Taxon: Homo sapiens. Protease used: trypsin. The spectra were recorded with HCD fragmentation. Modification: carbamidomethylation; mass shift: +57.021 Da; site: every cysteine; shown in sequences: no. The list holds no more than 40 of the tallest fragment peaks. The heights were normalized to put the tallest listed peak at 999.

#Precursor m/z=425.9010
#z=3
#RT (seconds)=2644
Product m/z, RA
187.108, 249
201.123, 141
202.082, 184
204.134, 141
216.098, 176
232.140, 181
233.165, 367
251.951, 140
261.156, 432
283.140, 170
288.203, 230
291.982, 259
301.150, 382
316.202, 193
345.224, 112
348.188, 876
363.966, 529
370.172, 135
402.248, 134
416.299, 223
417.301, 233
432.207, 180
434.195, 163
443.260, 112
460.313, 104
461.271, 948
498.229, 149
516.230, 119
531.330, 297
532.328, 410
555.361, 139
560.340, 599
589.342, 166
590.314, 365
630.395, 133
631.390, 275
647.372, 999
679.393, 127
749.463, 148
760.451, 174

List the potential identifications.
NSVSQISVLSGGK 0.99

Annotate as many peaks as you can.
187.108  y2-NH3
201.123  int. IS
202.082  b2
204.134  y2
216.098  int. SQ
261.156  y3
283.140  b3-H2O
301.150  b3
348.188  y4
370.172  b4-H2O
443.260  y5-H2O
461.271  y5
498.229  b5-H2O
560.340  y6
647.372  y7
760.451  y8